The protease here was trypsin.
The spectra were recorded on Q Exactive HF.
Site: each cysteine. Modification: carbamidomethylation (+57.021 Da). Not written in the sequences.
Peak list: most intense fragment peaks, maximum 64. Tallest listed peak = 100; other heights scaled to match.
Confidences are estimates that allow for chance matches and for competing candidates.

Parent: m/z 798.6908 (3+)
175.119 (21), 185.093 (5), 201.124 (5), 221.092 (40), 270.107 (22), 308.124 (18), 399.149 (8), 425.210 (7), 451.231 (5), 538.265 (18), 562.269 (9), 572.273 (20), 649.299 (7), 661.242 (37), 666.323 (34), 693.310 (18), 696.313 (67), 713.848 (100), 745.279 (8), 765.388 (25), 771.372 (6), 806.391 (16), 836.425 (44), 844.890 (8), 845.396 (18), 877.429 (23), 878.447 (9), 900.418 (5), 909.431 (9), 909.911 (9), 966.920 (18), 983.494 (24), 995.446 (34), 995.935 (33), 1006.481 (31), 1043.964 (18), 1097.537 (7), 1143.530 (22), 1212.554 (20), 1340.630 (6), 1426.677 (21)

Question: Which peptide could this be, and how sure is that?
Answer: YGSPGDEFDPSVHEALMHSYR (confidence 99%)

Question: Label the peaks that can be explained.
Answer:
| m/z | ion |
|---|---|
| 175.119 | y1 |
| 185.093 | int(SP) |
| 221.092 | b2 |
| 270.107 | int(PGD) |
| 308.124 | b3 |
| 399.149 | int(PGDE) |
| 425.210 | y3 |
| 451.231 | int(HEAL) |
| 562.269 | y4 |
| 572.273 | y9²⁺ |
| 661.242 | int(PGDEFD) |
| 693.310 | y5 |
| 696.313 | y18³⁺ |
| 713.848 | y12²⁺ |
| 771.372 | y13²⁺ |
| 806.391 | y6 |
| 844.890 | y14²⁺ |
| 877.429 | y7 |
| 900.418 | y15-H2O²⁺ |
| 909.431 | y15²⁺ |
| 966.920 | y16²⁺ |
| 995.446 | y17²⁺ |
| 1006.481 | y8 |
| 1043.964 | y18²⁺ |
| 1143.530 | y9 |
| 1426.677 | y12 |